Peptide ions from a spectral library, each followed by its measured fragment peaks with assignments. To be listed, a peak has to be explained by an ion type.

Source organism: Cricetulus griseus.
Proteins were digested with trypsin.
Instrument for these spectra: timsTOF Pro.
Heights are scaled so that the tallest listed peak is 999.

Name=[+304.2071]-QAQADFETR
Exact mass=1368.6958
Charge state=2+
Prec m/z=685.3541
# M/Z	RA	Ion
120.081	355	immonium F
158.093	158	y1-NH3
276.166	47	y2
433.270	43	b1
504.308	42	b2
552.275	245	y4
632.366	31	b3
667.306	36	y5
818.431	170	b5
866.397	39	y7
937.439	63	y8
1369.696	999	parent
Assignment confidence: confident